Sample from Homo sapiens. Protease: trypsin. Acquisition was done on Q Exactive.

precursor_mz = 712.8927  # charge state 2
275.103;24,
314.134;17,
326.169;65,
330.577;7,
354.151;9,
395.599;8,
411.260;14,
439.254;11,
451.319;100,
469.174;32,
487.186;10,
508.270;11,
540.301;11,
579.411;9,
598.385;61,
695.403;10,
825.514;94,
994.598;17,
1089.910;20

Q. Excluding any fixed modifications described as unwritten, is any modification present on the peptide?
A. Yes, report acetylation on the N-terminus and a TMTpro tag on K9.

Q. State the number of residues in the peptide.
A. Residue count: 9.

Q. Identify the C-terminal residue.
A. Lysine (K).

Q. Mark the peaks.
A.
y1	451.319
y2	598.385
y4	825.514
b2	275.103
b4	487.186
y3-NH3	695.403
b3-H2O	354.151
b4-H2O	469.174
internal-TPD	314.134
internal-PDL	326.169
internal-PDLL	439.254

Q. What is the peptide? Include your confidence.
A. (ac)-MTPDLLNFK(tmtpro)
Certainty: 99%

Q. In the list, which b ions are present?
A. b2 and b4.

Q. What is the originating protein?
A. Isoform 1 of TRIO and F-actin-binding protein (TRIOBP, Q9H2D6-5), residues 1 to 9; the same sequence is also encoded elsewhere (other genes: 1).

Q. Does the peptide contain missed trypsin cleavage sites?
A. No site was missed.

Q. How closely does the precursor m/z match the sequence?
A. We calculate m/z 712.8926, so the error is +0.2 ppm.